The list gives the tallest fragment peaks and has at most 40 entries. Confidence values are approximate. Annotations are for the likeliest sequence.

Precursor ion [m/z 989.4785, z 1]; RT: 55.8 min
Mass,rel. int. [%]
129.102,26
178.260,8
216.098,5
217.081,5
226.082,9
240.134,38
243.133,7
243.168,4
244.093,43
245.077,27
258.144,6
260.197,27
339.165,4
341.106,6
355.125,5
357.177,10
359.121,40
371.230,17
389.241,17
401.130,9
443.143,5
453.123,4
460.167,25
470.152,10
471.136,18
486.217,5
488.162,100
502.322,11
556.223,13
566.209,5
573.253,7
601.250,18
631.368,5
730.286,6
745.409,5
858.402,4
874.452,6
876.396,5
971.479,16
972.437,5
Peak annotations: 260.197 y2+ +KL; 389.241 y3+ +E; 502.322 y4+ +I; 631.368 y5+ +E; 745.409 y6+ +N; 874.452 y7+ +E; 245.077 b2+ +DE; 359.121 b3+ +N; 488.162 b4+ +E; 601.250 b5+ +I; 730.286 b6+ +E; 371.230 y3-H2O+; 470.152 b4-H2O+; 471.136 b4-NH3+; 217.081 a2+; 460.167 a4+; 573.253 a5+; 971.479 p-H2O+; 216.098 EN-CO internal; 226.082 EN-H2O internal; 240.134 EK-H2O internal; 243.133 EI internal; 244.093 EN internal; 258.144 EK internal; 339.165 NEI-H2O internal; 357.177 NEI internal; 486.217 ENEI internal
Candidate sequences: {"DENEIEKL": 0.99}
PTMs: none | Bonds covered: 6 of 7 | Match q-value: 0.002 | Protein match: Structural maintenance of chromosomes protein 1A (SMC1A, Q14683) | Residues: 845-852 | Taxon: Homo sapiens | Precursor neutral mass: 988.471 Da | Residues whose order the peaks leave open: K7-L8

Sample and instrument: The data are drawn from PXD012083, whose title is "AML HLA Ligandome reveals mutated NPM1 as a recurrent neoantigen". The sample was taken from Homo sapiens. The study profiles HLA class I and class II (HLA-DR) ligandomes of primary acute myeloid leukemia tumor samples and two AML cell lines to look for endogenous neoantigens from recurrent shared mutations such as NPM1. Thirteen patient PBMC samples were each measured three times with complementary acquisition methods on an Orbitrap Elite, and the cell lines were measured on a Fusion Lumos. The peptides under study were measured in the absence of a protease digestion step. The method of fragmentation was HCD.